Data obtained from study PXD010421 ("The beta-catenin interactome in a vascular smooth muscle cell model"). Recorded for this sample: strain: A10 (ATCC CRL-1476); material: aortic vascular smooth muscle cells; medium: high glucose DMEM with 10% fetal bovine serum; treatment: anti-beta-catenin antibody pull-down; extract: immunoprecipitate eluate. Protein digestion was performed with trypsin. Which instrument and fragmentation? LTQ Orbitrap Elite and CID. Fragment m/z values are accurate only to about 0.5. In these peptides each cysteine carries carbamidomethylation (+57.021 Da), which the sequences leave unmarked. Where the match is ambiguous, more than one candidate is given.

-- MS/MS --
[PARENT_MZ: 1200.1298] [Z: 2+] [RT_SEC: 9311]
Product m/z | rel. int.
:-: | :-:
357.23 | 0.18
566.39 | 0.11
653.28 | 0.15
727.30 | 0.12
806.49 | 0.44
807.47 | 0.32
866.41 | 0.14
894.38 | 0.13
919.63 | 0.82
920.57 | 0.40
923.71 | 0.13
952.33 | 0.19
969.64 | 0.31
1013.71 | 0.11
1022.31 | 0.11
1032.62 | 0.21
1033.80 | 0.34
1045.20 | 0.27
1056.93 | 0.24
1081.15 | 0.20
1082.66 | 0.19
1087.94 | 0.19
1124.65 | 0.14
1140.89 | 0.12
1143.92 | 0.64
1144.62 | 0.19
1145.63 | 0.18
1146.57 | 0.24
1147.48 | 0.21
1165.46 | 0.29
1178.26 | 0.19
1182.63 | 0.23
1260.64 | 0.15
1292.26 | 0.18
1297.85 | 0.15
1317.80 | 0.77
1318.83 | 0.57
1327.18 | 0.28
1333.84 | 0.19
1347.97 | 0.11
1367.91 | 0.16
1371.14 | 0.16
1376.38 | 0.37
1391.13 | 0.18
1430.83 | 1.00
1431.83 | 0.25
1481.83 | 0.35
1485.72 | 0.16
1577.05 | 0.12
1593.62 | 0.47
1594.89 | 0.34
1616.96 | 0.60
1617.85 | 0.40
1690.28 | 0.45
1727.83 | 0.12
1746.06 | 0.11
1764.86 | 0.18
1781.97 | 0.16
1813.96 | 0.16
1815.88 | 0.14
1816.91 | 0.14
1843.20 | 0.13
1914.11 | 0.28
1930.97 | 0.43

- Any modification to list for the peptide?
  No modification to report.

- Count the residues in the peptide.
  Residue count: 21.

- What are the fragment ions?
  b5-H2O 566.39; y7 806.49; y8 919.63; y8 iso1 920.57; b8 969.64; y9 1032.62; b9 1082.66; y20++ 1143.92; y11 1260.64; y12 1317.80; y12 iso1 1318.83; y13 1430.83; y13 iso1 1431.83; y14 1616.96; y14 iso1 1617.85; b16 1764.86

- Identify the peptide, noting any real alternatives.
  IPCVNAQWLGDILLGNFEALR 0.99

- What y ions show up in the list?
  y7, y8, y9, y11, y12, y13, y14 and y20.

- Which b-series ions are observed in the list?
  b8, b9 and b16.

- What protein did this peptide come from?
  PAX-interacting protein 1 (Paxip1, A0ABK0M0L4), residues 763 to 783.